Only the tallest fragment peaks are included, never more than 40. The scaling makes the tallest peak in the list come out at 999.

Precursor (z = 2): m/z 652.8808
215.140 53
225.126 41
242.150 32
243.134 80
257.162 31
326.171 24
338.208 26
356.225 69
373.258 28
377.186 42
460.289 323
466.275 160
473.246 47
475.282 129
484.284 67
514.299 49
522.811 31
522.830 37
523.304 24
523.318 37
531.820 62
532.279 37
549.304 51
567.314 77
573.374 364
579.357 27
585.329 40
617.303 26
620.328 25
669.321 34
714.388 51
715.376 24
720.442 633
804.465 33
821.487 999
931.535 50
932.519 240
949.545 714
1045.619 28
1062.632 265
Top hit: EIIQTFISVVR
Estimated confidence: very strong
Modified residues: none
Formula: C60H101N15O17
Theoretical neutral mass: 1303.7500 Da
Backbone bonds with an ion: 7 of 10
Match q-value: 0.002
Specificity: one end was not made by the enzyme
Stretches of unproven order: E1-I2, V9-R11
Explained peaks: 821.49 -> y7, 949.55 -> y8, 720.44 -> y6, 573.37 -> y5, 460.29 -> y4, 1062.63 -> y9, 932.52 -> b8, 466.28 -> b4-H2O, 475.28 -> y8²⁺, 243.13 -> b2, 567.31 -> b5-H2O, 356.23 -> y3-NH3, 484.28 -> b4, 531.82 -> y9²⁺, 215.14 -> a2, 714.39 -> b6-H2O, 931.54 -> y8-H2O, 377.19 -> int QTF, 225.13 -> b2-H2O, 585.33 -> b5, 523.32 -> y9-H2O²⁺ iso1, 804.47 -> y7-NH3, 242.15 -> int IQ, 257.16 -> y2-NH3, 522.81 -> y9-H2O²⁺, 1045.62 -> y9-NH3, 373.26 -> y3, 579.36 -> y10-H2O²⁺, 338.21 -> b3-H2O, 715.38 -> b6-NH3, 523.30 -> y9-NH3²⁺

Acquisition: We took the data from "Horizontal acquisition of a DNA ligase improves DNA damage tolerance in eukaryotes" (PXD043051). The sample was obtained from Adineta vaga. Sample conditions: material: whole animal soluble protein extract. Protease: trypsin. Acquisition was done on timsTOF Pro.